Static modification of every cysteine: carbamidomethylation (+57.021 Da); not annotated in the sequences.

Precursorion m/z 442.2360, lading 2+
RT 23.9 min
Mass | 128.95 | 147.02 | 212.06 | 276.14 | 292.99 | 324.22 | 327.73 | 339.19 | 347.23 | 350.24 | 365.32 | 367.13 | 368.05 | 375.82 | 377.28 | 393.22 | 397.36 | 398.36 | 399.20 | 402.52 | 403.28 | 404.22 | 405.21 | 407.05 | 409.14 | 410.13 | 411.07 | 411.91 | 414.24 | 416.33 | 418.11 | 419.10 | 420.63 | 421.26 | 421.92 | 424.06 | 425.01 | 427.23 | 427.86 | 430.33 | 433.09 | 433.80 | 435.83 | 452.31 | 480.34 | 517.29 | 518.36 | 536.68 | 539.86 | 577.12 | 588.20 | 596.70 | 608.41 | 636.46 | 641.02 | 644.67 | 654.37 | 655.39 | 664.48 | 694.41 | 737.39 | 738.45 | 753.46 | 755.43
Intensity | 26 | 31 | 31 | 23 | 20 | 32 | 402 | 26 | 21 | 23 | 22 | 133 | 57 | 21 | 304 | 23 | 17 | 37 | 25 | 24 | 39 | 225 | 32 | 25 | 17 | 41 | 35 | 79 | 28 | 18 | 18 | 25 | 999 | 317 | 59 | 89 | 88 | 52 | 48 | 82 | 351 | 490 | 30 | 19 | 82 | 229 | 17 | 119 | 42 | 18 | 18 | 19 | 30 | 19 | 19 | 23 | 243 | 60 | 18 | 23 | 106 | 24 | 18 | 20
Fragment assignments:
327.73: y6++
433.09: precursor-H2O++
377.28: y7++
654.37: y6
517.29: y5
404.22: y4
367.13: b3
737.39: b7
480.34: b4
655.39: y6 isotope
405.21: y4 isotope
147.02: y1
212.06: b2-H2O
608.41: b6
339.19: a3
738.45: b7 isotope
276.14: y2
347.23: y3
518.36: y5 isotope
ID: [Carbamyl]-SVHIGAEK
Match probability: 85%
Other candidates: none found
PTMs: carbamylation on the N-terminus
Molecular formula: C37H62N12O13
Calculated mass: 882.4559 Da
Matched intensity: 42%
Cleavages seen: 7 of 7

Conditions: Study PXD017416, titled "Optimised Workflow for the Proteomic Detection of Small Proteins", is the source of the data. In terms of species, the sample is from Bacillus subtilis subsp. subtilis str. 168. Experimental condition: strain: 168 trp+; material: cells; extract: Lys-C digest; method: LTQ Orbitrap Elite, CID. The experiment used CID for fragmentation. Expect fragment mass errors of up to 0.5 m/z.